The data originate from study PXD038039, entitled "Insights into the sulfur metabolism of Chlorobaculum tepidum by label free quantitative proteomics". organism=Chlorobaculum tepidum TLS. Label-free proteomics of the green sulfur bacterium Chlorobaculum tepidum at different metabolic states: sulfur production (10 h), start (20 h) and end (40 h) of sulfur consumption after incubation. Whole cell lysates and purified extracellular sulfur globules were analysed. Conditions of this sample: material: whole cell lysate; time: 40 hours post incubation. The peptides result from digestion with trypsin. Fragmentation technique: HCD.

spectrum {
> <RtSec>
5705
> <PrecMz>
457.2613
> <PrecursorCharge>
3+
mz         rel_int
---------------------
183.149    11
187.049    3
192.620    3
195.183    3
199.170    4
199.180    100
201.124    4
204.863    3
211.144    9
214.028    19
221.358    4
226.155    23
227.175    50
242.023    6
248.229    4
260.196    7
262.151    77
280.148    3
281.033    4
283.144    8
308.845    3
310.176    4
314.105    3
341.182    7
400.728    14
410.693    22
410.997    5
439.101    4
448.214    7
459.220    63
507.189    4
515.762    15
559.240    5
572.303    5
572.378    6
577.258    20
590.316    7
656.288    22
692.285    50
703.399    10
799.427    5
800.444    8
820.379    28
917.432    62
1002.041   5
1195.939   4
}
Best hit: ILLLPKDEADSR
Chance of being right: 99%
Close rivals: -
Modified residues: none
Error: +0.6 ppm
Explained intensity: 78%
Backbone bonds with an ion: 8 of 11
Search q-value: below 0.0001
Source protein: Peptide chain release factor 1 (prfA, Q8KG45)
Protein positions: 97-108
Taxon: Chlorobaculum tepidum
Residues whose order the peaks leave open: A9-D10, S11-R12
Matched peaks: 199.18 a2, 262.15 y2, 459.22 y8++, 917.43 y8, 227.18 b2, 692.29 y6, 820.38 y7, 226.16 int. PK, 410.69 y7++, 656.29 int. PKDEAD, 577.26 y5, 515.76 y9++, 183.15 int. LP-CO, 211.14 int. LP, 341.18 int. PKD, 448.21 y4, 572.30 y10++